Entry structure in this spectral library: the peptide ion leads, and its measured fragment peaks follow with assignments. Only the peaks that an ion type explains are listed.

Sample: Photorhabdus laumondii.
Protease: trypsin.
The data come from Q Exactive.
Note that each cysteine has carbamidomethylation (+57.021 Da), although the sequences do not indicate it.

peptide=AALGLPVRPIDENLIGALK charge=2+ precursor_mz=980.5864
147.113	45	y1
157.134	32	internal AL-CO
185.129	21	internal AL
197.129	7	internal PV
200.139	9	internal NL-CO
228.135	17	internal NL
229.118	8	internal ID
242.150	18	internal ALG
242.186	8	y2-H2O
256.165	11	b3
260.197	53	y2
313.187	54	b4
331.234	22	y3
355.236	8	internal ALGL
381.252	8	internal LGLP
388.256	100	y4
398.277	31	a5
426.273	36	b5
501.340	28	y5
673.876	55	b13++
730.418	52	b14++
759.437	14	y14-NH3++
767.951	19	y14++
778.494	15	b8
786.958	8	b15++
815.471	21	b16++
850.990	14	b17++
857.511	30	y8
1103.662	46	b11
1232.701	17	b12
1346.750	28	b13
1431.836	15	a14
1459.828	40	b14
1517.875	9	y14-NH3
1534.904	25	y14
1544.921	21	a15
1572.915	50	b15
1629.938	18	b16
1672.979	11	a17
1700.973	39	b17
1814.057	14	b18
Match confidence: 99%

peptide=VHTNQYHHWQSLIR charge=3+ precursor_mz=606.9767
136.076	6	immonium Y
158.093	3	y1-NH3
159.092	5	immonium W
175.119	26	y1
209.140	25	a2
216.098	4	internal TN
237.135	97	b2
239.115	9	internal HT
243.110	3	internal NQ
271.176	3	y2-NH3
275.126	4	internal HH
288.203	3	y2
296.151	4	internal HW-CO
301.130	3	internal YH
320.172	2	b3-H2O
324.146	4	internal HW
338.182	9	b3
344.157	10	internal TNQ
401.288	2	y3
470.262	39	y7++
488.320	15	y4
500.227	4	b8-H2O++
507.220	4	internal TNQY
509.237	4	b8++
538.793	15	y8++
543.233	3	internal NQYH
562.275	7	b5-H2O
573.955	59	y13+++
580.284	4	b5
599.353	4	y5-NH3
600.975	23	prec-H2O+++
601.308	33	prec-NH3+++
616.378	33	y5
620.324	7	y9++
675.350	4	y10-H2O++
675.846	7	y10-NH3++
684.354	5	y10++
715.352	2	a6
725.341	4	b6-H2O
732.370	2	y11-H2O++
732.863	5	y11-NH3++
741.374	23	y11++
743.347	6	b6
766.370	2	b12++
782.894	12	y12-H2O++
783.390	24	y12-NH3++
785.435	2	y6-NH3
791.898	100	y12++
802.458	73	y6
851.417	4	y13-H2O++
851.921	5	y13-NH3++
852.413	6	a7
860.426	7	y13++
862.396	8	b7-H2O
880.404	9	b7
939.519	47	y7
1076.576	19	y8
1239.646	6	y9
Match confidence: 99%

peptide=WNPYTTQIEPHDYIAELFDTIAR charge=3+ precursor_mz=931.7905
230.114	8	internal TQ
233.129	26	internal PY-CO
235.119	6	internal PH
261.123	16	internal PY
284.103	70	b2-NH3
301.130	34	b2
343.198	4	internal TQI
344.160	5	internal PYT-H2O
350.146	4	internal PHD
362.171	11	internal PYT
381.156	5	b3-NH3
460.288	19	y4
463.219	4	internal PYTT
575.317	9	y5
626.292	4	internal PHDYI
722.384	21	y6
782.394	8	y13++
830.920	29	y14++
831.747	10	y21+++
832.081	20	y21+++ isotope
835.469	15	y7
886.434	9	y15-H2O++
951.987	6	y16++
952.483	8	y16++ isotope
964.511	16	y8
1007.011	5	y17-H2O++
1007.503	9	y17-NH3++
1035.547	39	y9
1066.539	15	y18++
1067.039	22	y18++ isotope
1108.548	6	y19-NH3++
1117.062	30	y19++
1131.603	29	y10-NH3
1148.633	14	y10
1198.595	14	y20++
1238.126	6	y21-H2O++
1238.615	11	y21-NH3++
1247.131	58	y21++
1247.624	100	y21++ isotope
1311.696	14	y11
1426.723	14	y12
1563.791	4	y13
1660.837	47	y14
1789.882	13	y15
1902.976	5	y16
Match confidence: 99%